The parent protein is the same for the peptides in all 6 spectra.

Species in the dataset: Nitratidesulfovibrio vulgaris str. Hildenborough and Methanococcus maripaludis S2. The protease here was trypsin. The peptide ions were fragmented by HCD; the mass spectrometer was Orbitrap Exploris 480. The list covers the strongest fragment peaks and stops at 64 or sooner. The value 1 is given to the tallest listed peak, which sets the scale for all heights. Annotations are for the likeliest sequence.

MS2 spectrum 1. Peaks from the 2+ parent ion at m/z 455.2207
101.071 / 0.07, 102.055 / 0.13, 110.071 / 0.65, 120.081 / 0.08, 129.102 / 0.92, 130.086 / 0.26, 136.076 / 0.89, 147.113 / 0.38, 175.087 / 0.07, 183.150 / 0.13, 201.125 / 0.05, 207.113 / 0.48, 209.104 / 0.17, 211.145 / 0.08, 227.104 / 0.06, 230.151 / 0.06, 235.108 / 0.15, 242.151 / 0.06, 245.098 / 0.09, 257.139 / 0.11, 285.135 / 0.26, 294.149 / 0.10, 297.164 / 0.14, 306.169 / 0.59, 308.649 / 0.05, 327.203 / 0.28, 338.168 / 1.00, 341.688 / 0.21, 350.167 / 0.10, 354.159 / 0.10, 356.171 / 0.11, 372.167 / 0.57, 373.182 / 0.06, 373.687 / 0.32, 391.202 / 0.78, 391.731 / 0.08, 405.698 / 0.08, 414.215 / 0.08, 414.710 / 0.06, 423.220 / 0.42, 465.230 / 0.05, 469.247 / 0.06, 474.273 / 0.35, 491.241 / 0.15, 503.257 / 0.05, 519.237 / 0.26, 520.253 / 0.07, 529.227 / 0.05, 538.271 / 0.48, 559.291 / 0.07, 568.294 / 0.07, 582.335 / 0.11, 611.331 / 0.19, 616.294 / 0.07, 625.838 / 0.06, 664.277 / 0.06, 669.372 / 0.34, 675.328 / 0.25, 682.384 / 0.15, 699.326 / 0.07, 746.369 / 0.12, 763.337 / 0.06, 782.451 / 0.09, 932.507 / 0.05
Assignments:
147.113  y1
294.149  y2
391.202  y3
538.271  y4
675.328  y5
338.168  y5++
746.369  y6
373.687  y6++
235.108  b2
372.167  b3
519.237  b4
616.294  b5
308.649  b5++
129.102  y1-H2O
130.086  y1-NH3
230.151  y2-CH4SO
327.203  y3-CH4SO
474.273  y4-CH4SO
611.331  y5-CH4SO
306.169  y5-CH4SO++
341.688  y6-CH4SO++
354.159  b3-H2O
699.326  b6-CH4SO
207.113  a2
491.241  a4
423.220  precursor-CH4SO++
209.104  internal-AH
245.098  internal-PM(ox)
257.139  internal-HF-CO
285.135  internal-HF
356.171  internal-AHF
529.227  internal-HFPM(ox)
110.071  H immonium
120.081  F immonium
136.076  Y immonium
Peptide candidates:
- YAHFPM(ox)K	99%

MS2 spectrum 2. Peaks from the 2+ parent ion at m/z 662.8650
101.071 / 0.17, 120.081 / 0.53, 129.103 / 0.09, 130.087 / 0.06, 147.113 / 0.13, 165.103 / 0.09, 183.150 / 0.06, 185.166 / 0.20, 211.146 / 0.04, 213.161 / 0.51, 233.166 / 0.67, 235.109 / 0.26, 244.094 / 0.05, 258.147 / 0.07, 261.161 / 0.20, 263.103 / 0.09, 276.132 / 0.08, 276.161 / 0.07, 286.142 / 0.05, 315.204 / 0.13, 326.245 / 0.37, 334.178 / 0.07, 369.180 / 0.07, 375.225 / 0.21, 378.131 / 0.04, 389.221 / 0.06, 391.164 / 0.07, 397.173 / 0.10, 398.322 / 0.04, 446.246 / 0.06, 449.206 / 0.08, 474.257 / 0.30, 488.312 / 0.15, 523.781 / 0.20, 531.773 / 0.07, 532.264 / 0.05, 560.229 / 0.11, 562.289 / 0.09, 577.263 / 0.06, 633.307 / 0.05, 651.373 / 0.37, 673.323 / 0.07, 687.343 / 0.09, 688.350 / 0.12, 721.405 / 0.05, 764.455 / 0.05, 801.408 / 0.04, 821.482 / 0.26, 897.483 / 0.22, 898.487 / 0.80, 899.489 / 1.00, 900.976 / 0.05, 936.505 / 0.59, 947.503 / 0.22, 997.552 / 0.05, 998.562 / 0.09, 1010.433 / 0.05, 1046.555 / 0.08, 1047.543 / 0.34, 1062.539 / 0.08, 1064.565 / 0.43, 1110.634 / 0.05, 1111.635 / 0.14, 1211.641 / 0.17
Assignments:
147.113  y1
375.225  y3
488.312  y4
651.373  y5
764.455  y6
821.482  y7
936.505  y8
1064.565  y9
1211.641  y10
261.161  b2
389.221  b3
129.103  y1-H2O
130.087  y1-NH3
258.147  y2-H2O
1046.555  y9-H2O
1047.543  y9-NH3
523.781  y9-H2O++
233.166  a2
185.166  internal-IV-CO
213.161  internal-IV
244.094  internal-QD
286.142  internal-DGI
334.178  internal-GIY
391.164  internal-FQD
449.206  internal-DGIY
101.071  Q immonium
120.081  F immonium
Peptide candidates:
- IFQDGIYIVEK	99%
Further peaks fit a co-eluting peptide: DFDPEKFMPAK/2 at m/z 662.82, with b2 263.103, y3 315.204, b3 378.131, y4 446.246, y6 721.405, y8 947.503, b8 1010.433, y9 1062.539

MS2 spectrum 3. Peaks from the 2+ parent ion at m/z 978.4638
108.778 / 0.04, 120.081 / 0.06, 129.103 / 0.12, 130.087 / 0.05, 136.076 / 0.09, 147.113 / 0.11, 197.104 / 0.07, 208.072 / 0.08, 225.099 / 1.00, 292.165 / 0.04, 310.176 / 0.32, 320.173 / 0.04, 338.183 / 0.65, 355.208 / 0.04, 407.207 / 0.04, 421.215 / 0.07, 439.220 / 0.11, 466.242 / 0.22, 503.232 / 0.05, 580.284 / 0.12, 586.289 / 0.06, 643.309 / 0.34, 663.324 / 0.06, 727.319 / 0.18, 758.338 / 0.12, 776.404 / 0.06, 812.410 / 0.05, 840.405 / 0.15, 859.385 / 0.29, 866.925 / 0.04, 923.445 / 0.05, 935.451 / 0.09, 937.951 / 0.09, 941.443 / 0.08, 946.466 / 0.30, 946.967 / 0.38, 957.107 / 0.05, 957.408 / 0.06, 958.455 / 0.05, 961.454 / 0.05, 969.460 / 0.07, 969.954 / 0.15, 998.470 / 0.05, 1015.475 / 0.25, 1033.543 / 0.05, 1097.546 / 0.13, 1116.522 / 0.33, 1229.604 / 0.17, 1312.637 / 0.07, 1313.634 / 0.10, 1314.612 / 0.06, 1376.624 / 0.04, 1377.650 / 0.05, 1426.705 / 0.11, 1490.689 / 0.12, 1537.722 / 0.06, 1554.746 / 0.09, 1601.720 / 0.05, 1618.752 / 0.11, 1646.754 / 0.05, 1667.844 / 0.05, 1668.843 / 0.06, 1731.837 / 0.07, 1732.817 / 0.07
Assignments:
147.113  y1
310.176  y2
439.220  y3
586.289  y4
643.309  y5
758.338  y6
859.385  y7
958.455  y8
1015.475  y9
1116.522  y10
1229.604  y11
1490.689  y13
1618.752  y14
1731.837  y15
225.099  b2
338.183  b3
466.242  b4
580.284  b5
727.319  b6
840.405  b7
998.470  b9
1097.546  b10
1646.754  b15
129.103  y1-H2O
130.087  y1-NH3
292.165  y2-H2O
1312.637  y12-CH4SO
1554.746  y14-CH4SO
1601.720  y14-NH3
320.173  b3-H2O
663.324  b6-CH4SO
776.404  b7-CH4SO
923.445  b8-H2O
1033.543  b10-CH4SO
197.104  a2
812.410  a7
946.466  precursor-CH4SO++
969.460  precursor-H2O++
969.954  precursor-NH3++
503.232  internal-IQNM(ox)
120.081  F immonium
136.076  Y immonium
946.967  precursor-CH4SO++ iso1
1313.634  y12-CH4SO iso1
Peptide candidates:
- SHIQNM(ox)ITGVTDGFEYK	99%

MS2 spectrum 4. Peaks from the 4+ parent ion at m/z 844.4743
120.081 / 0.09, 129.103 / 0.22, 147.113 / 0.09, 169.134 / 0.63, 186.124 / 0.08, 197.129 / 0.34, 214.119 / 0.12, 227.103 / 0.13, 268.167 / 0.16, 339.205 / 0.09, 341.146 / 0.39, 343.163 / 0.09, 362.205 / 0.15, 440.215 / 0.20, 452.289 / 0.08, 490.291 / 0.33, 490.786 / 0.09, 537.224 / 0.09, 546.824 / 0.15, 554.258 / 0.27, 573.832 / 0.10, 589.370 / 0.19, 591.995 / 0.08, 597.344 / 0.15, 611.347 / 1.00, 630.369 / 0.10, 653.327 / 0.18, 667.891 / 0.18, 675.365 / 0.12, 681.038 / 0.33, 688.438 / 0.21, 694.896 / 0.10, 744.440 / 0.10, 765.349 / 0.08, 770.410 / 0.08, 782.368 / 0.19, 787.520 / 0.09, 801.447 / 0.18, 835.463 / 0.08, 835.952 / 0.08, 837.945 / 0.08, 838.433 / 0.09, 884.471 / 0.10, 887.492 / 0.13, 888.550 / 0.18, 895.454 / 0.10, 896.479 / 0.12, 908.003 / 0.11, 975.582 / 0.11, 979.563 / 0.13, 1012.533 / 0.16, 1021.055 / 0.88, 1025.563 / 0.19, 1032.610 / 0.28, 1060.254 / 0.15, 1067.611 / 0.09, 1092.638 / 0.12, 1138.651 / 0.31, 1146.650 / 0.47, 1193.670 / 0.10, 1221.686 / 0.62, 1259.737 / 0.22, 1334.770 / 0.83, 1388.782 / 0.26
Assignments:
147.113  y1
362.205  y4
589.370  y6
688.438  y7
888.550  y9
975.582  y10
1032.610  y11
1146.650  y12
573.832  y12++
1259.737  y13
630.369  y13++
1388.782  y14
694.896  y14++
801.447  y16++
908.003  y18++
1021.055  y20++
681.038  y20+++
1060.254  y30+++
197.129  b2
268.167  b3
339.205  b4
452.289  b5
979.563  b9
1092.638  b10
546.824  b10++
1221.686  b11
611.347  b11++
1334.770  b12
667.891  b12++
887.492  b16++
129.103  y1-H2O
1012.533  y20-NH3++
169.134  a2
186.124  internal-NV-CO
214.119  internal-NV
227.103  internal-PE
341.146  internal-PEN
343.163  internal-ENV
440.215  internal-PENV
554.258  internal-PENVN
653.327  internal-PENVNV
Peptide candidates:
- PVAALIREEIEIPENVNVEINGSTVVVKSGAK	99%

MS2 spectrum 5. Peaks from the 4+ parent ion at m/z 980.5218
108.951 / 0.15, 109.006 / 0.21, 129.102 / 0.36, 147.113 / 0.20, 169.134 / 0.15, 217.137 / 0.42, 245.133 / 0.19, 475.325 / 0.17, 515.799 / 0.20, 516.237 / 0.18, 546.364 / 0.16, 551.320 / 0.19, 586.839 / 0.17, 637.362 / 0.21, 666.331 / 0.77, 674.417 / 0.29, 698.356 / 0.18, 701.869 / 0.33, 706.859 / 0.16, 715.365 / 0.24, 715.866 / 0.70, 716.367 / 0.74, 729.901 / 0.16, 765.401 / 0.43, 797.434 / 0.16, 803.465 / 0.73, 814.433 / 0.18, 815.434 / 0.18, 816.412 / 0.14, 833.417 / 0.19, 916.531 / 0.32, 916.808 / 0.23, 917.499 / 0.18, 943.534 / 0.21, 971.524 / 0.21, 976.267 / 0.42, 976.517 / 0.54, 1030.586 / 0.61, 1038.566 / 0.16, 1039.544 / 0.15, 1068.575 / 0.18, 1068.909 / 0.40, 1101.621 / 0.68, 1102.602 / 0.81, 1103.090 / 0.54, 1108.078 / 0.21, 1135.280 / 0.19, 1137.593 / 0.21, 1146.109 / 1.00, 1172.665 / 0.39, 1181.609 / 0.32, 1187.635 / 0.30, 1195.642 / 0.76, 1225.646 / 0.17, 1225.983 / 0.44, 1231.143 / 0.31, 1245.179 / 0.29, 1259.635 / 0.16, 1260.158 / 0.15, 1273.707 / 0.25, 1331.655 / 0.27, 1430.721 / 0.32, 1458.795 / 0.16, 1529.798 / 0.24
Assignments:
147.113  y1
475.325  y4
546.364  y5
674.417  y6
803.465  y7
1030.586  y9
515.799  y9++
1101.621  y10
551.320  y10++
1172.665  y11
586.839  y11++
1273.707  y12
637.362  y12++
1458.795  y14
729.901  y14++
917.499  y17++
1038.566  y19++
1102.602  y21++
1146.109  y22++
1195.642  y23++
797.434  y23+++
1245.179  y24++
1068.575  y31+++
1135.280  y33+++
1225.646  y36+++
245.133  b2
716.367  b7
943.534  b9
1331.655  b13
666.331  b13++
1430.721  b14
715.866  b14++
1529.798  b15
765.401  b15++
1108.078  b22++
1181.609  b23++
1231.143  b24++
1039.544  b31+++
129.102  y1-H2O
1137.593  y22-NH3++
698.356  b7-H2O
706.859  b14-H2O++
217.137  a2
976.267  precursor-NH3++++
976.517  precursor-NH3++++ iso1
1068.909  y31+++ iso1
1225.983  y36+++ iso1
Peptide candidates:
- IMDGVTVKVSGEDVVVSGANKEFVGQTAANIEQATKVK	99%

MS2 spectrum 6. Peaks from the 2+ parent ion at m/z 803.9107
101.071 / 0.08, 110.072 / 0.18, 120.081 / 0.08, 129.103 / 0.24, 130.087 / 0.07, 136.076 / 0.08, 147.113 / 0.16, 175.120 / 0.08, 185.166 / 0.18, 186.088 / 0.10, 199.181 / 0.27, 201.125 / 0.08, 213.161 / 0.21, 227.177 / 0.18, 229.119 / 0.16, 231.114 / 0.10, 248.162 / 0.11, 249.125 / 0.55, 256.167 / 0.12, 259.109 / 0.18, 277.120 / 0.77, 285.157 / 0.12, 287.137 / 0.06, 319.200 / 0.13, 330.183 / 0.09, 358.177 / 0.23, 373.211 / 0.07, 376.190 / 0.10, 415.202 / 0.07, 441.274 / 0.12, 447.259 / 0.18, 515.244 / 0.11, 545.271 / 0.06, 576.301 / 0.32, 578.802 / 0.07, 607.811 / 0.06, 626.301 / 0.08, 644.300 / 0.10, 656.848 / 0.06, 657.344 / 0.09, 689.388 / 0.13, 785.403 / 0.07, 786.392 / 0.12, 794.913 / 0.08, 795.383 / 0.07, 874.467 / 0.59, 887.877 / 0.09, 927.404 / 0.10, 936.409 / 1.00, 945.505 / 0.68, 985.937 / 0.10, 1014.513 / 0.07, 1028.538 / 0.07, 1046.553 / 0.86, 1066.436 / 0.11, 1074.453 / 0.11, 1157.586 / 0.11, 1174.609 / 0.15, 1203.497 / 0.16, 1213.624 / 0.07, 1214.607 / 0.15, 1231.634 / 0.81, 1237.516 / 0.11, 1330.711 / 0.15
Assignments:
147.113  y1
248.162  y2
319.200  y3
447.259  y4
576.301  y5
689.388  y6
874.467  y8
945.505  y9
1046.553  y10
1174.609  y11
1231.634  y12
1330.711  y13
277.120  b2
376.190  b3
129.103  y1-H2O
130.087  y1-NH3
1028.538  y10-H2O
1157.586  y11-NH3
578.802  y11-H2O++
1213.624  y12-H2O
1214.607  y12-NH3
607.811  y12-NH3++
656.848  y13-H2O++
657.344  y13-NH3++
259.109  b2-H2O
358.177  b3-H2O
415.202  b4-H2O
249.125  a2
794.913  precursor-H2O++
186.088  internal-GQ
285.157  internal-VGQ
287.137  internal-GQT
101.071  Q immonium
120.081  F immonium
Peptide candidates:
- EFVGQTAANIEQATK	99%

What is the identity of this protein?
Large ribosomal subunit protein uL6 (rpl6, Q6LXD7, Methanococcus maripaludis).

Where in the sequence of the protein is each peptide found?
PVAALIREEIEIPENVNVEINGSTVVVKSGAK (2-33), SHIQNMITGVTDGFEYK (73-89), YAHFPMK (94-100), IMDGVTVKVSGEDVVVSGANKEFVGQTAANIEQATKVK (124-161), EFVGQTAANIEQATK (145-159), IFQDGIYIVEK (167-177).

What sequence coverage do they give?
105 of 182 residues; coverage 58%.